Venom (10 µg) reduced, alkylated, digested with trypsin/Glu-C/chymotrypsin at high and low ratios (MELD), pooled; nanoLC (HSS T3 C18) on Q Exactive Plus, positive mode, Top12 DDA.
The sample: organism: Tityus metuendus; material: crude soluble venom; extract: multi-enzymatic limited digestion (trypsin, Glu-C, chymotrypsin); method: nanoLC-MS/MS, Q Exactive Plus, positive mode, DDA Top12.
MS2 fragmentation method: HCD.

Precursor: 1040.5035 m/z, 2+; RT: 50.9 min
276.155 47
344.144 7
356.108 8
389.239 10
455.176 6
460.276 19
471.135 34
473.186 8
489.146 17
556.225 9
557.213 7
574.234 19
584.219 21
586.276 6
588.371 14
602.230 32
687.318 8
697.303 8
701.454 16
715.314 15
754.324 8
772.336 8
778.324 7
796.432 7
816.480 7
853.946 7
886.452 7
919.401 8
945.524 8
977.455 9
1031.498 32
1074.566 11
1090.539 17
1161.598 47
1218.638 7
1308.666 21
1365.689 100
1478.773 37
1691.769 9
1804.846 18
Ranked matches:
  EEDDLLGFSEEDLKAIKE - 0.99
Modified residues: none | Chemical formula: C90H142N20O36 | Theoretical neutral mass: 2078.9896 Da | Bond coverage: 14 of 17 | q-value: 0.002 | Measured neutral mass: 2078.992 Da
Labelled peaks:
* 276.16 = y2
* 389.24 = y3
* 460.28 = y4
* 588.37 = y5
* 701.45 = y6
* 816.48 = y7
* 945.52 = y8
* 1074.57 = y9
* 1161.60 = y10
* 1308.67 = y11
* 1365.69 = y12
* 1478.77 = y13
* 796.43 = y14++
* 853.95 = y15++
* 489.15 = b4
* 602.23 = b5
* 715.31 = b6
* 772.34 = b7
* 919.40 = b8
* 1691.77 = b15
* 1804.85 = b16
* 356.11 = b3-H2O
* 471.14 = b4-H2O
* 584.22 = b5-H2O
* 697.30 = b6-H2O
* 754.32 = b7-H2O
* 574.23 = a5
* 687.32 = a6
* 1031.50 = p-H2O++
* 344.14 = int DDL
* 473.19 = int EDDL